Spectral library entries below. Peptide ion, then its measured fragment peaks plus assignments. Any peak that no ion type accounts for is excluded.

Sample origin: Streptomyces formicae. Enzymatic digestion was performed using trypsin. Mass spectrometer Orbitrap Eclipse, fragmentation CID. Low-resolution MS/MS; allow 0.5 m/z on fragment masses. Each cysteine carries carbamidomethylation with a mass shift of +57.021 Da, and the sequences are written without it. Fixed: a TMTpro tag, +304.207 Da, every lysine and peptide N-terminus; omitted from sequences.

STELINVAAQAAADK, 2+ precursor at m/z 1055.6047
- m/z 451.36, int 76, id y1
- m/z 566.31, int 37, id y2
- m/z 622.35, int 40, id b3
- m/z 637.40, int 41, id y3
- m/z 708.44, int 51, id y4
- m/z 735.44, int 55, id b4
- m/z 779.45, int 58, id y5
- m/z 848.53, int 100, id b5
- m/z 890.42, int 26, id y6-NH3
- m/z 907.49, int 40, id y6
- m/z 962.55, int 87, id b6
- m/z 978.57, int 82, id y7
- m/z 979.46, int 21, id y7 13C
- m/z 1061.62, int 54, id b7
- m/z 1132.66, int 80, id b8
- m/z 1148.66, int 37, id y9
- m/z 1203.63, int 66, id b9
- m/z 1262.69, int 94, id y10
- m/z 1263.64, int 18, id y10 13C
- m/z 1331.76, int 59, id b10
- m/z 1332.89, int 14, id b10 13C
- m/z 1375.77, int 45, id y11
- m/z 1402.74, int 76, id b11
- m/z 1473.77, int 62, id b12
- m/z 1474.74, int 15, id b12 13C
- m/z 1488.85, int 28, id y12
- m/z 1544.86, int 43, id b13
- m/z 1659.85, int 93, id b14
- m/z 1660.83, int 18, id b14 13C
Confidence in the match: 0.99

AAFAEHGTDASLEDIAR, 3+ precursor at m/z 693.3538
- m/z 359.12, int 34, id y3
- m/z 466.26, int 60, id b6²⁺
- m/z 474.33, int 16, id y4
- m/z 495.17, int 34, id y9²⁺
- m/z 545.29, int 27, id b8²⁺
- m/z 594.33, int 48, id b3
- m/z 602.73, int 51, id b9²⁺
- m/z 603.35, int 77, id y5
- m/z 638.27, int 20, id b10²⁺
- m/z 642.82, int 38, id y12²⁺
- m/z 665.38, int 39, id b4
- m/z 666.22, int 14, id b4 13C
- m/z 681.90, int 24, id b11²⁺
- m/z 687.53, int 21, id p-H2O³⁺
- m/z 716.30, int 16, id y6
- m/z 794.39, int 100, id b5
- m/z 803.35, int 46, id y7
- m/z 804.43, int 18, id y7 13C
- m/z 860.85, int 71, id b14²⁺
- m/z 874.44, int 52, id y8
- m/z 952.39, int 17, id b16²⁺
- m/z 989.40, int 33, id y9
- m/z 1090.54, int 31, id y10
- m/z 1091.41, int 14, id y10 13C
- m/z 1147.53, int 70, id y11
- m/z 1148.52, int 59, id y11 13C
Confidence in the match: 0.99